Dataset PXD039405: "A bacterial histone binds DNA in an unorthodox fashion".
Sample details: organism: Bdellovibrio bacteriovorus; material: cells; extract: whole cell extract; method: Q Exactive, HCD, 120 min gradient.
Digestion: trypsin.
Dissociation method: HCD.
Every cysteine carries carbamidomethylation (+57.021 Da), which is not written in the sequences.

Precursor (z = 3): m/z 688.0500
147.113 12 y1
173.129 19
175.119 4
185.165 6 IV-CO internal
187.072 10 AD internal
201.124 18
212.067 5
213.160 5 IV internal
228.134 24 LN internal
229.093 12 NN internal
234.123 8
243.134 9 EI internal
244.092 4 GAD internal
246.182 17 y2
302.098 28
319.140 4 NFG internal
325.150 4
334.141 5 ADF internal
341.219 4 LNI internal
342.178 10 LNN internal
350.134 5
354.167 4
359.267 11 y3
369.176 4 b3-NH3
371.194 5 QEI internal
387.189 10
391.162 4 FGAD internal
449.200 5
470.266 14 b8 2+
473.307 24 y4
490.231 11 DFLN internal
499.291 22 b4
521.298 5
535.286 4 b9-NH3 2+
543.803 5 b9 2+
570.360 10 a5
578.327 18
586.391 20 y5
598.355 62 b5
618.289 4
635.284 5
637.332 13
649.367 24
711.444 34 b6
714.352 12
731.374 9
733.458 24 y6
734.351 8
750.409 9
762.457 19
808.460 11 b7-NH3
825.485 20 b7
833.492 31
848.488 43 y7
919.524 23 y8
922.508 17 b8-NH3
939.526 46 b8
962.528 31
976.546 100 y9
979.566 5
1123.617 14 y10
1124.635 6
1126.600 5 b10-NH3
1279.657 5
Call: KQEIVLNNFGADFLNIVK [very strong]
Chemical formula: C95H152N24O27
Matched intensity: 68%
Bond coverage: 14 of 17
Protein: Adventurous gliding motility protein X (aglX, Q6MRA9)
Position in protein: 221-238
Neutral mass: 2061.128 Da
Stretches of unproven order: K1-I4